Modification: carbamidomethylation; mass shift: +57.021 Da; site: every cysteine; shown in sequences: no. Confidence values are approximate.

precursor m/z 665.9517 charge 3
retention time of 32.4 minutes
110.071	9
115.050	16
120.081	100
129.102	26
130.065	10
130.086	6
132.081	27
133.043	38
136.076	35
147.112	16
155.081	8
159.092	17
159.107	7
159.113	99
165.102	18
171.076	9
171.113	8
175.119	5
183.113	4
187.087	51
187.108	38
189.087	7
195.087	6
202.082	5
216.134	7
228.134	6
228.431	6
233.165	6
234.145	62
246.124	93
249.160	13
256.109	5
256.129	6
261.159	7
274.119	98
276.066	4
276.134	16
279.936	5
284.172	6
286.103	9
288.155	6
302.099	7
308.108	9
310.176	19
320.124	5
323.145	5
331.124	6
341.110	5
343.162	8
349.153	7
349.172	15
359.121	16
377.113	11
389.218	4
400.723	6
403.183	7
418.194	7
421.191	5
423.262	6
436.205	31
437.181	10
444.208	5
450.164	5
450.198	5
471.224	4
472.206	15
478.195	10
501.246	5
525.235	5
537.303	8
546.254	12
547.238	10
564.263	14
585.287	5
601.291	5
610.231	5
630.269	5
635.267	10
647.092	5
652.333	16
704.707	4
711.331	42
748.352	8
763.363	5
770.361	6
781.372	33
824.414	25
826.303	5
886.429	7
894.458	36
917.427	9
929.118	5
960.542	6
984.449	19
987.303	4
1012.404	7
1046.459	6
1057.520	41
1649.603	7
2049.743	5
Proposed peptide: SVTDCTSNFCLFQSN(deam)SK
Conf.: 99%
Not ruled out: none found
Bonds covered: 11 of 16 | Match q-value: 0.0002 | Neutral mass: 1994.833 Da | Order not fixed by the main ion series: S1-V2, C5-F9
Matched peaks:
- y1, 147.112
- y2, 234.145
- y3, 349.172
- y4, 436.205
- y5, 564.263
- y6, 711.331
- y7, 824.414
- y8, 984.449
- b2, 187.108
- b3, 288.155
- b4, 403.183
- b9, 1012.404
- y1-H2O, 129.102
- y1-NH3, 130.086
- y2-H2O, 216.134
- y4-H2O, 418.194
- y5-H2O, 546.254
- y5-NH3, 547.238
- y5-NH3(2+), 274.119
- a2, 159.113
- internal-TS-H2O, 171.076
- internal-TS, 189.087
- internal-SN, 202.082
- internal-LF-CO, 233.165
- internal-LF, 261.159
- internal-DC, 276.066
- internal-FQ, 276.134
- internal-FC, 308.108
- internal-QSN(deam), 331.124
- internal-SNF, 349.153
- internal-TDC, 377.113
- internal-LFQ, 389.218
- internal-FCL, 421.191
- internal-TSNF, 450.198
- internal-FQSN(deam), 478.195
- imm F, 120.081
- imm C(cam), 133.043

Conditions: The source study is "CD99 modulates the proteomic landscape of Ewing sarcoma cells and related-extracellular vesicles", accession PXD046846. The origin of the sample is Homo sapiens. Conditions of this sample: strain: TC-71; material: extracellular vesicles from cell culture medium; health: Ewing sarcoma; medium: IMDM with 10% vesicle-depleted fetal bovine serum; time: 24 h conditioning; extract: RIPA lysate, tryptic digest. For digestion, trypsin was used. The mass spectrometer was Q Exactive.